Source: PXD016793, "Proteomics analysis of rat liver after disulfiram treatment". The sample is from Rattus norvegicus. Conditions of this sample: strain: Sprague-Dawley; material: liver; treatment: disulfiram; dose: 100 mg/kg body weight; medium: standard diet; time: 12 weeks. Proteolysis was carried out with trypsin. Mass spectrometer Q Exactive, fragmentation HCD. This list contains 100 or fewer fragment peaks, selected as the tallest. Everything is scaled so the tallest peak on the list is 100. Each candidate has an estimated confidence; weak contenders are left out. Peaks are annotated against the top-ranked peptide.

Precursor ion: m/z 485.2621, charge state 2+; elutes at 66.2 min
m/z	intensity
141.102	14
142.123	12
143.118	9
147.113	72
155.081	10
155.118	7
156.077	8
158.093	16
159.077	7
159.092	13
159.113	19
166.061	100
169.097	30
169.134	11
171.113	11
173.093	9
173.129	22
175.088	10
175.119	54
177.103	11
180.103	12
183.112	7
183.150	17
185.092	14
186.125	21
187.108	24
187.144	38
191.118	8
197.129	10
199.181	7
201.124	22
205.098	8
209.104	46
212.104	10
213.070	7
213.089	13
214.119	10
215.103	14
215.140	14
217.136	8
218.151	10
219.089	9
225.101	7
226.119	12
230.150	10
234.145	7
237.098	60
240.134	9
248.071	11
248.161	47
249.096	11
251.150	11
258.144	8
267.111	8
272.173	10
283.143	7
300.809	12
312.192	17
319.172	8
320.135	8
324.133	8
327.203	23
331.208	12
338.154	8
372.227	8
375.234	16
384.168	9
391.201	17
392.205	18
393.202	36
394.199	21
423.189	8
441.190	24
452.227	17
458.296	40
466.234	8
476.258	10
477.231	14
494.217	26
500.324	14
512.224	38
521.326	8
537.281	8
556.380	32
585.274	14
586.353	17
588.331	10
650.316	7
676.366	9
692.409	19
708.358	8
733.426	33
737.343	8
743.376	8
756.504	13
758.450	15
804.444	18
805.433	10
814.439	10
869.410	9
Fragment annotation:
- 147.113: y1
- 166.061: b1
- 209.104: a2
- 219.089: b2-H2O
- 226.119: internal GAP
- 230.150: y2-H2O
- 237.098: b2
- 248.161: y2
- 312.192: internal PLT
- 384.168: b3
- 441.190: b4
- 458.296: y4
- 476.258: precursor-H2O^2
- 494.217: b5-H2O
- 512.224: b5
- 586.353: y6
- 733.426: y7
Top candidate: (fo)-HAFGAPLTK
Confidence: 0.90
Elemental formula: C45H68N12O12
Theoretical neutral mass: 968.5080 Da
Precursor error: +1.7 ppm
Cleavages seen: 7 of 8
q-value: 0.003
Organism: Rattus norvegicus
Neutral mass: 968.510 Da
Order not shown by the fragments: P6-L7